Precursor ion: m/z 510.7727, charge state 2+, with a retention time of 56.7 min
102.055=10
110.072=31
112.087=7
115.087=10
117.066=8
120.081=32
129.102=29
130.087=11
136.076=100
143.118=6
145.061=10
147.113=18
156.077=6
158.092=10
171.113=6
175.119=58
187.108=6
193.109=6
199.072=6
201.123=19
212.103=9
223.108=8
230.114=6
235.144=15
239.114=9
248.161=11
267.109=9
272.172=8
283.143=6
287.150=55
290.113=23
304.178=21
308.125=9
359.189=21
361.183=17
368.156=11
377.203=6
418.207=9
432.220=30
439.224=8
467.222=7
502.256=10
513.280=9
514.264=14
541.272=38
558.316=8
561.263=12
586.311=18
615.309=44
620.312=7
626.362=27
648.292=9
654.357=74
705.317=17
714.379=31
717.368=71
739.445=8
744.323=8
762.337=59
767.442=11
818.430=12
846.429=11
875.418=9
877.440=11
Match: RFREQER
ID confidence: firm
Modifications: none
Molecular formula: C42H69N17O13
Error: +4.7 ppm
Backbone bonds with an ion: 5 of 6
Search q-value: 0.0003
Neutral mass: 1019.531 Da
Order taken from the database: R1-F2
Ions assigned:
102.055=10 immonium E
110.072=31 unassigned
112.087=7 immonium R-NH3
115.087=10 unassigned
117.066=8 unassigned
120.081=32 immonium F
129.102=29 unassigned
130.087=11 unassigned
136.076=100 unassigned
143.118=6 unassigned
145.061=10 unassigned
147.113=18 unassigned
156.077=6 unassigned
158.092=10 y1-NH3
171.113=6 unassigned
175.119=58 y1
187.108=6 unassigned
193.109=6 unassigned
199.072=6 unassigned
201.123=19 unassigned
212.103=9 unassigned
223.108=8 unassigned
230.114=6 unassigned
235.144=15 unassigned
239.114=9 unassigned
248.161=11 unassigned
267.109=9 unassigned
272.172=8 unassigned
283.143=6 unassigned
287.150=55 b2-NH3
290.113=23 unassigned
304.178=21 b2
308.125=9 unassigned
359.189=21 b5++
361.183=17 unassigned
368.156=11 unassigned
377.203=6 unassigned
418.207=9 unassigned
432.220=30 y3
439.224=8 unassigned
467.222=7 unassigned
502.256=10 p-NH3++
513.280=9 unassigned
514.264=14 unassigned
541.272=38 unassigned
558.316=8 unassigned
561.263=12 y4
586.311=18 unassigned
615.309=44 unassigned
620.312=7 unassigned
626.362=27 unassigned
648.292=9 unassigned
654.357=74 unassigned
705.317=17 unassigned
714.379=31 unassigned
717.368=71 b5
739.445=8 unassigned
744.323=8 unassigned
762.337=59 unassigned
767.442=11 unassigned
818.430=12 a6
846.429=11 b6
875.418=9 unassigned
877.440=11 unassigned
Looks chimeric with: RPESALLGGSEAGER/3 at m/z 510.26, with y3 361.183, b5 541.272, y6 648.292, b6 654.357, y7 705.317, y8 762.337, b7 767.442, y9 875.418

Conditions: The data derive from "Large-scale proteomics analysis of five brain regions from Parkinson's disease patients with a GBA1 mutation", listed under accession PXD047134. The material is from Homo sapiens. The sample: material: brain tissue; clinical group: idiopathic Parkinson's disease. Proteolysis was carried out with trypsin. Fragment spectra were generated by HCD and measured on Q Exactive HF.